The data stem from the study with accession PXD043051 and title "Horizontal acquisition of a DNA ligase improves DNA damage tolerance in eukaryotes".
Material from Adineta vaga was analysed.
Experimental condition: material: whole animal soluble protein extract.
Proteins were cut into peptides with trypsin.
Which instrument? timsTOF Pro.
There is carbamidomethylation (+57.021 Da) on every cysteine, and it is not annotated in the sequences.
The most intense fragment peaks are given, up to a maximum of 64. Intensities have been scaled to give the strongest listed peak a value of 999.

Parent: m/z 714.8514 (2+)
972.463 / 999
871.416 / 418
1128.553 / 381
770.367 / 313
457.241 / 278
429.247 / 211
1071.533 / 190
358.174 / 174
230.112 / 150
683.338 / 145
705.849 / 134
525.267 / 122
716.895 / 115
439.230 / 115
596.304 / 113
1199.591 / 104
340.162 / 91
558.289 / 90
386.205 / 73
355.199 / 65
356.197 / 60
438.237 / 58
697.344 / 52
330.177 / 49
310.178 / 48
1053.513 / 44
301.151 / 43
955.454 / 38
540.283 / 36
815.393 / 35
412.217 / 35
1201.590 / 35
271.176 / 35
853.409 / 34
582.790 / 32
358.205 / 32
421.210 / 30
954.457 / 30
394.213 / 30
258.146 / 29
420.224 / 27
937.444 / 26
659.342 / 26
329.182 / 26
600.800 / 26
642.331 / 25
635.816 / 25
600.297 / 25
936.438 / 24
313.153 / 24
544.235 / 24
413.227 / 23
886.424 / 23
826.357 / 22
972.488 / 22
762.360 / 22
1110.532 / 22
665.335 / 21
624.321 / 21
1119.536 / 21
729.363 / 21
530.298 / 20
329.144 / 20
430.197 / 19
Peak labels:
310.18,y_2 +YK
438.24,y_3 +Q
525.27,y_4 +S
596.30,y_5 +A
683.34,y_6 +S
770.37,y_7 +S
871.42,y_8 +T
972.46,y_9 +T
1071.53,y_10 +V
1128.55,y_11 +G
1199.59,y_12 +A
600.30,y_12^2+
635.82,y_13^2+ +A
230.11,b_3 +TGA
301.15,b_4 +A
358.17,b_5 +G
457.24,b_6 +V
558.29,b_7 +T
659.34,b_8 +T
1119.54,b_13
420.22,y_3-H2O
421.21,y_3-NH3
665.34,y_6-H2O
853.41,y_8-H2O
954.46,y_9-H2O
1053.51,y_10-H2O
1110.53,y_11-H2O
340.16,b_5-H2O
439.23,b_6-H2O
540.28,b_7-H2O
815.39,b_10-H2O
886.42,b_11-H2O
330.18,a_5
429.25,a_6
705.85,precursor-H2O^2+
258.15,internal GVT
329.18,internal AGVT
600.80,y_12^2+ 13C
Top hit: TGAAGVTTSSASQYK, confident
Mods: none; Calculated monoisotopic mass: 1427.6892 Da; Cleavages seen: 12 of 14; Protein: Nuclear protein localization 4-like protein (XAT740_LOCUS28551, A0A815DA86); Protein positions: 537-551; Order taken from the database: T1-G2, Y14-K15